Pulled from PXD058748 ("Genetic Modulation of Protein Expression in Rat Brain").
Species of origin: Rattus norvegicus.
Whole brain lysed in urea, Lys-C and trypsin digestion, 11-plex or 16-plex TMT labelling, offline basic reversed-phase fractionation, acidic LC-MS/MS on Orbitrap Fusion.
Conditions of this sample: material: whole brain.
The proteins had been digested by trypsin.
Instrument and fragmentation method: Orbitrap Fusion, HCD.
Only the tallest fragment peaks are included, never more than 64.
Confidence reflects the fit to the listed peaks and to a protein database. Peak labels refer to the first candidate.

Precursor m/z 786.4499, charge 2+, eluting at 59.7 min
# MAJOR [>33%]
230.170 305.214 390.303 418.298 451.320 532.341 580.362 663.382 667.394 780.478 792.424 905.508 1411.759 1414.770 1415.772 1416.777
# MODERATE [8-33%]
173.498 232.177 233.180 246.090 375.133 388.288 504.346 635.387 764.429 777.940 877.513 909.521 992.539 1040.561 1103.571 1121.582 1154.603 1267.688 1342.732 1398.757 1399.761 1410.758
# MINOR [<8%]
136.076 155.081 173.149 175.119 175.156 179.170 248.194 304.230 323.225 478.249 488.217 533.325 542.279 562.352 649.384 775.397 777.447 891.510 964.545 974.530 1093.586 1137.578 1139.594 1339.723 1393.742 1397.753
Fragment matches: 792.424 b4, 418.298 b1, 305.214 cleaved tag, 451.320 y1, 667.394 y3, 532.341 b2, 390.303 a1, 905.508 b5, 780.478 y4, 663.382 b3, 580.362 y2, 1154.603 y7, 992.539 b6, 764.429 a4, 909.521 y5, 635.387 a3, 1121.582 b7, 1040.561 y6, 375.133 internal NME, 877.513 a5, 504.346 a2, 1103.571 b7-H2O, 777.940 precursor-NH3++, 246.090 internal NM, 974.530 b6-H2O, 777.447 precursor-H2O++, 1137.578 y7-NH3, 649.384 y3-H2O, 964.545 a6, 775.397 b4-NH3, 488.217 internal NMEL, 891.510 y5-H2O, 562.352 y2-H2O, 1093.586 a7
Ranked matches:
#1 (tmtpro)-LNMELSEK(tmtpro) - 99%
Modified residues: a TMTpro tag on the N-terminus and a TMTpro tag on K8
Calculated monoisotopic mass: 1570.8886 Da
Backbone bonds with an ion: 7 of 7
Organism: Rattus norvegicus
Residues whose order the peaks leave open: none